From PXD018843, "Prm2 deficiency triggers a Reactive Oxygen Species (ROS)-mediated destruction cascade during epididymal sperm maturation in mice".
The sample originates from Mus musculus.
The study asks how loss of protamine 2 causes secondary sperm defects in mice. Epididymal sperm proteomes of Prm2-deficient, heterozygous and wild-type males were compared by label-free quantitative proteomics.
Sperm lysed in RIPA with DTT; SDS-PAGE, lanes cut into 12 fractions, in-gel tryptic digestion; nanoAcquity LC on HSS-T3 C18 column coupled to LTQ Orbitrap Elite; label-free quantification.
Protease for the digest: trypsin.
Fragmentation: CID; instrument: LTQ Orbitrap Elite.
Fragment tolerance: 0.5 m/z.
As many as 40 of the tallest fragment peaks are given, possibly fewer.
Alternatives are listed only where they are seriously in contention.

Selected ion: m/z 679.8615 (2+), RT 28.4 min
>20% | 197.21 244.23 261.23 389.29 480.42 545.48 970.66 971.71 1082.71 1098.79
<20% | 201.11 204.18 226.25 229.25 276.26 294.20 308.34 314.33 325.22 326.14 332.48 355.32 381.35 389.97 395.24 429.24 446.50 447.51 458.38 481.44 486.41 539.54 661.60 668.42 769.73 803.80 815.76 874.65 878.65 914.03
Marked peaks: y2 at 204.18, y5 at 545.48, y9 at 970.66, y10 at 1098.79, b2 at 261.23, b3 at 389.29, b4 at 486.41, y3-H2O at 314.33, b6-H2O at 668.42, a4 at 458.38, y9 isotope at 971.71
Candidate: LM[+15.9949]QPSLQVNQGK, near certain, 99%
Chemical formula: C57H99N17O19S | Mass error: +4.5 ppm | Backbone bonds with an ion: 5 of 11 | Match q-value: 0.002 | Taxon: Mus musculus | Measured neutral mass: 1357.708 Da | Residues the ladder does not order: L1-M2, S5-Q7, V8-Q10, G11-K12